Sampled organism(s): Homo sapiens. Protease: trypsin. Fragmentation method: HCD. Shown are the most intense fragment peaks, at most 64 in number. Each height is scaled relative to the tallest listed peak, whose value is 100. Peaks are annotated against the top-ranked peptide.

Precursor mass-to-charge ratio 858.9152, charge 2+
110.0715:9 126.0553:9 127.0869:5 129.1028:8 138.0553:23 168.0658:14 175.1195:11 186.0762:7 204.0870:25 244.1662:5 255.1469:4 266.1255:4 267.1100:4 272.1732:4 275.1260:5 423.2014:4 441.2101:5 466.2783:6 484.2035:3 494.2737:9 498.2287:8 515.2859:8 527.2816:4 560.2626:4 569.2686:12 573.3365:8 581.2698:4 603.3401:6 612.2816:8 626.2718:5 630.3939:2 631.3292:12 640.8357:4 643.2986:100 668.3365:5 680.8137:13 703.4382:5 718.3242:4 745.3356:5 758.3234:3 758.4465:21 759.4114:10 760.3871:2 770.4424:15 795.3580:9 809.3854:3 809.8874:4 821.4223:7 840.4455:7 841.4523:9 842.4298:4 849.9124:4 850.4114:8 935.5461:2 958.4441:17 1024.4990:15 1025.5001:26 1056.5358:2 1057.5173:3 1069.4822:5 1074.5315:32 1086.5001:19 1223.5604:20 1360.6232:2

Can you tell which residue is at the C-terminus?
That is arginine (R).

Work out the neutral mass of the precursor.
By the relation M = (m/z − 1.00728) × 2, M is 1715.816 Da.

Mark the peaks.
- y1 +R, 175.1195
- y2 +P, 272.1732
- y5 +PNC(cam), 643.2986
- y6 +D, 758.3234
- y8 +SL, 958.4441
- y9 +Q, 1086.5001
- y10 +H, 1223.5604
- y10++, 612.2816
- y11 +H, 1360.6232
- y11++, 680.8137
- y12++ +E, 745.3356
- y13++ +K, 809.3854
- b4, 494.2737
- b5 +H, 631.3292
- b9, 1074.5315
- y2-NH3, 255.1469
- y5-NH3, 626.2718
- y9-NH3, 1069.4822
- b9-NH3, 1057.5173
- a4, 466.2783
- a5, 603.3401
- precursor-H2O++, 849.9124
- precursor-NH3++, 850.4114
- int HQ, 266.1255
- int EH, 267.1100
- int HH, 275.1260
- immonium H, 110.0715
- y13++ 13C, 809.8874

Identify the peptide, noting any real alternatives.
VKEHHQSLDPNC(cam)PR [0.99]

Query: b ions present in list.
b4, b5 and b9.

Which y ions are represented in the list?
y1, y2, y5, y6, y8, y9, y10, y11, y12 and y13.